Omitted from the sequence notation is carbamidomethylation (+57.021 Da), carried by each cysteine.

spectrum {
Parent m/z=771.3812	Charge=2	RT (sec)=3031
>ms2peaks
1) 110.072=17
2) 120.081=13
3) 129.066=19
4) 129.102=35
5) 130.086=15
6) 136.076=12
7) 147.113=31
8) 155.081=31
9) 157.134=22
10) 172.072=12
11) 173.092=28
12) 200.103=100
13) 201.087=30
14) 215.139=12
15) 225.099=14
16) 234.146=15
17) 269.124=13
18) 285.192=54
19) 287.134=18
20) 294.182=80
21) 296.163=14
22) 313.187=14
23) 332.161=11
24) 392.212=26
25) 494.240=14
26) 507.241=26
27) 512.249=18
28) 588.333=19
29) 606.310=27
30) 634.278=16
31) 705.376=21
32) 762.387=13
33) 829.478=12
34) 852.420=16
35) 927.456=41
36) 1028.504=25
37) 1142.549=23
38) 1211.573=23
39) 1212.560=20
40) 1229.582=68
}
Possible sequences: {"AGAISNTGSGTIW(+31.99)FK": "90%"}
Formula: C68H104N18O23
Error: -2.8 ppm
Matched intensity: 62%
Cleavages seen: 9 of 14
Annotated peaks: immonium F (120.081), b2 (129.066), y1-H2O (129.102), y1-NH3 (130.086), y1 (147.113), b3 (200.103), internal TI (215.139), a4 (285.192), y2 (294.182), b4 (313.187), internal IW(+31.99) (332.161), y3-H2O (494.240), y3 (512.249), y7-H2O (852.420), y8 (927.456), y9 (1028.504), y10 (1142.549), y11-H2O (1211.573), y11-NH3 (1212.560), y11 (1229.582)

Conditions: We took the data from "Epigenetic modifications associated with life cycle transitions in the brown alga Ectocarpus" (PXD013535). Source organism: Ectocarpus siliculosus. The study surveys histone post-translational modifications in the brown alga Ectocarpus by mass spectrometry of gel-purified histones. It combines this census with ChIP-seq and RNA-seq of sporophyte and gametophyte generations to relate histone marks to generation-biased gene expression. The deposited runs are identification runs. Sample details: strain: Ec32; material: histones from isolated nuclei; extract: acid-extracted histones, SDS-PAGE gel band, protease digest. Enzyme used for proteolysis: trypsin. The mass spectrometer used was Q Exactive HF-X, with HCD as the fragmentation method.